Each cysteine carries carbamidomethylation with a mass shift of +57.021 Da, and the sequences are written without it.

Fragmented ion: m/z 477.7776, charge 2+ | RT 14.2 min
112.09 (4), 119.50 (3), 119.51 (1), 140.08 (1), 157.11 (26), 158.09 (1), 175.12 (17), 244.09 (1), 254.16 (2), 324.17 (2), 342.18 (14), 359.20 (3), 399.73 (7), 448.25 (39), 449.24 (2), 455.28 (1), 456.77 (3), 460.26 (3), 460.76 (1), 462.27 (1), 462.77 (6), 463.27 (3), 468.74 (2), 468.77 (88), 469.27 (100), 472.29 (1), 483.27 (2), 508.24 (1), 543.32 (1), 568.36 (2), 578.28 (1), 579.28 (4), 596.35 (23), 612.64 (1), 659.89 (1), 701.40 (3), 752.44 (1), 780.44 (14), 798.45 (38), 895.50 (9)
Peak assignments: 469.27 is prec-NH3++; 468.77 is prec-H2O++; 798.45 is y8; 157.11 is y1-H2O; 596.35 is b6; 175.12 is y1; 780.44 is b8; 342.18 is y3-NH3; 399.73 is y8++; 112.09 is imm(R-NH3); 359.20 is y3; 701.40 is y7; 568.36 is a6; 483.27 is b5; 254.16 is b2; 543.32 is y5; 472.29 is y4; 158.09 is y1-NH3
Assignment: RPASALPSR
Confidence: 99%
Monoisotopic mass: 953.5407 Da
Error: -0.0 ppm
Explained intensity: 79%

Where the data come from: Sample conditions: run type: standard. The data were collected using HCD fragmentation. The peptides are synthetic standards.